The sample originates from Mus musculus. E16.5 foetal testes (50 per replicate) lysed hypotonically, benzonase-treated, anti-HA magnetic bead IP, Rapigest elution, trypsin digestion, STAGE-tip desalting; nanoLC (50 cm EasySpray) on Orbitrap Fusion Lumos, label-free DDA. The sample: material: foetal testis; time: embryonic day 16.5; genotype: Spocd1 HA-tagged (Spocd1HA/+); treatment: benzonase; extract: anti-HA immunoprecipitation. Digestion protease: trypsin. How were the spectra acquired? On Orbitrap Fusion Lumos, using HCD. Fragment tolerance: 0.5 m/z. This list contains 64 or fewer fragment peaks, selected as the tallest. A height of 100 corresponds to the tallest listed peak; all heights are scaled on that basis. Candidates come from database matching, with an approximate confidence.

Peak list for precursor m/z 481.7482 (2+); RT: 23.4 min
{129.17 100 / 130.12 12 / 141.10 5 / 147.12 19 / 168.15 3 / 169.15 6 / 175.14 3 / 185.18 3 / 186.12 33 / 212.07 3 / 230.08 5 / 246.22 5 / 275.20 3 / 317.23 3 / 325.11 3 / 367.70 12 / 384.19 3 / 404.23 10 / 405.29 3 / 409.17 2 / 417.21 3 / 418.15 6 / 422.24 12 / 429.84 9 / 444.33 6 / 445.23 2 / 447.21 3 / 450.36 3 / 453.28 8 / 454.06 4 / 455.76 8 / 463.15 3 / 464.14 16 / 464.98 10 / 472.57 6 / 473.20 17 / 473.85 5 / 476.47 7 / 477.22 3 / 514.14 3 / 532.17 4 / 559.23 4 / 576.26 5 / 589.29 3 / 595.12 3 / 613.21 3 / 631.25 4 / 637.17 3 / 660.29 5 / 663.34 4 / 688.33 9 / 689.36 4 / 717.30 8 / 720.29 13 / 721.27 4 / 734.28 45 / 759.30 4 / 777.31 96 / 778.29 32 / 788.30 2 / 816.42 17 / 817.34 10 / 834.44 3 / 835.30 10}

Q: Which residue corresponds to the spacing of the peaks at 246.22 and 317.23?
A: Observed 71.01, residue mass 71.04, matched to alanine (A).

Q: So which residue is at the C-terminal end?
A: Lysine, symbol K.

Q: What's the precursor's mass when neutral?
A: Subtract 1.00728 from the m/z and multiply the result by 2: 961.482 Da.

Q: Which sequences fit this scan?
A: GKGGSGDSAVK, secure, 99%

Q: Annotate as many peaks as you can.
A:
  147.12 y1
  246.22 y2
  317.23 y3
  404.23 y4
  576.26 y6
  663.34 y7
  720.29 y8
  777.31 y9
  453.28 y10++
  186.12 b2
  717.30 b9
  816.42 b10
  129.17 y1-H2O
  759.30 y9-H2O
  168.15 b2-H2O
  169.15 b2-NH3
  405.29 y4 13C
  721.27 y8 13C
  778.29 y9 13C
  817.34 b10 13C

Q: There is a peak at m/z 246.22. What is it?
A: m/z 246.22 is assigned as y2, that is, the last 2 residues (VK), charge 1+.

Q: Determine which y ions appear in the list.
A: y1, y2, y3, y4, y6, y7, y8, y9 and y10.

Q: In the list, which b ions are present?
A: b2, b9 and b10.